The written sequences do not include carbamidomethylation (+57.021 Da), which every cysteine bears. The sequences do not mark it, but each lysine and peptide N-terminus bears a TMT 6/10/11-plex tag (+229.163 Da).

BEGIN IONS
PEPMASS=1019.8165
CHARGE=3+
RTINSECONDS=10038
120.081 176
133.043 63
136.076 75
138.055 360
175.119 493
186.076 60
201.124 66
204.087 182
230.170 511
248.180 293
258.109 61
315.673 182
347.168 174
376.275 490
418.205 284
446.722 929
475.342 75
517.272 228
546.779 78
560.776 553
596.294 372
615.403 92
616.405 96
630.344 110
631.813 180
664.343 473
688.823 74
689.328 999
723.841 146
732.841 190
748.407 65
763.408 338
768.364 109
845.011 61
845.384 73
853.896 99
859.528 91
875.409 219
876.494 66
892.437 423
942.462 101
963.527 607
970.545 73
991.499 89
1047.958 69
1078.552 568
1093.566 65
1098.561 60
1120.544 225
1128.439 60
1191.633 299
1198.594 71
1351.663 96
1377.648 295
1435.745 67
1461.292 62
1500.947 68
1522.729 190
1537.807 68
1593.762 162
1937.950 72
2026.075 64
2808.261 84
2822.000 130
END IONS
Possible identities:
1. REDFDVEAADSAGNCLDSLVFVAGDR | 99%
Modified residues: only the fixed ones
Molecular formula: C126[13C]4H202N35[15N]O47S
Calculated mass: 3056.4348 Da
Intensity explained: 76%
Bond coverage: 20 of 25
Species: Homo sapiens
Peak assignments: 120.081 imm F, 133.043 imm C(cam), 175.119 y1, 201.124 internal SL, 230.170 cleaved tag, 258.109 internal AAD, 315.673 b3++, 347.168 y3, 418.205 y4, 446.722 b5++, 517.272 y5, 560.776 b7++, 596.294 b8++, 630.344 b3, 631.813 b9++, 664.343 y6, 689.328 b10++, 723.841 b11-H2O++, 732.841 b11++, 763.408 y7, 768.364 b12++, 845.384 b14-NH3++, 853.896 b14++, 875.409 b5-NH3, 876.494 y8, 892.437 b5, 963.527 y9, 991.499 b6, 1047.958 b17++, 1078.552 y10, 1120.544 b7, 1191.633 y11, 1351.663 y12, 1377.648 b10, 1522.729 y14, 1593.762 y15

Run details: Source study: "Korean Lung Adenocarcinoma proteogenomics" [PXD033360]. The sample is from Homo sapiens. Conditions of this sample: material: lung tissue; clinical group: never-smoker lung adenocarcinoma without EGFR or ALK alteration; extract: tryptic peptides, high-pH reversed-phase fraction, global proteome; fraction: 14. Digest: trypsin. Which instrument and fragmentation? Q Exactive and HCD.